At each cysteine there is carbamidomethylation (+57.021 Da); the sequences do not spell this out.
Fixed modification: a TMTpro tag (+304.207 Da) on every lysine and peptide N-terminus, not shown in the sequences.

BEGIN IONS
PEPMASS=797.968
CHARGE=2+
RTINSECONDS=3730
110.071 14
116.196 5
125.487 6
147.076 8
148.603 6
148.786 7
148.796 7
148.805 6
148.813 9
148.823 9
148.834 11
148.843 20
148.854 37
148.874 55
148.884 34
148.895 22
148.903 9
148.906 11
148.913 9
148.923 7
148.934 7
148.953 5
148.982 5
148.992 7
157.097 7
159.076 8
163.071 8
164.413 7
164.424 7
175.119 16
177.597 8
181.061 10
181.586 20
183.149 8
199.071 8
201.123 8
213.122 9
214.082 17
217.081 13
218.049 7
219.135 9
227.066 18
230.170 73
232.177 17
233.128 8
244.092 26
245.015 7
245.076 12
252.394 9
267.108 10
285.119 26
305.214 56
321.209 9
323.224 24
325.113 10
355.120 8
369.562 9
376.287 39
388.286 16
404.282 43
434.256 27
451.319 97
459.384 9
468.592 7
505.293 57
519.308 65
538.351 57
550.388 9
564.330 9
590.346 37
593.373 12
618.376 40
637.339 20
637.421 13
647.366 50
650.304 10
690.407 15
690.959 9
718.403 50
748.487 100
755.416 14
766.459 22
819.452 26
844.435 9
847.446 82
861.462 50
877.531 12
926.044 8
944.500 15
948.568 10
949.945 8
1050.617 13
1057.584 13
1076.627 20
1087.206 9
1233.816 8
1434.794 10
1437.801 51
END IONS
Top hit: VDAGAEPISK - confident
Modified residues: only the fixed ones
Chemical formula: C58[13C]14H121N13[15N]4O22
Calculated mass: 1593.9223 Da
Intensity explained: 41%
Bonds covered: 9 of 9
Organism: Mus musculus
Precursor neutral mass: 1593.921 Da
Residues whose order the peaks leave open: none
Fragment matches: [(244.09, "internal-DAG"), (305.21, "intact tag"), (376.29, "a1"), (404.28, "b1"), (451.32, "y1"), (519.31, "b2"), (538.35, "y2"), (590.35, "b3"), (647.37, "b4"), (690.41, "a5"), (718.40, "b5"), (748.49, "y4"), (819.45, "a6"), (847.45, "b6"), (877.53, "y5"), (944.50, "b7"), (948.57, "y6"), (1057.58, "b8"), (1076.63, "y8")]

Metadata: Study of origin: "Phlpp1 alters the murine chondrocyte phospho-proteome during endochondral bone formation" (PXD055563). The sample analysed here came from Mus musculus. Conditions of this sample: material: chondrocytes; extract: total protein (unenriched); fraction: 12. Proteins were digested with trypsin. The spectra were recorded on Orbitrap Fusion Lumos.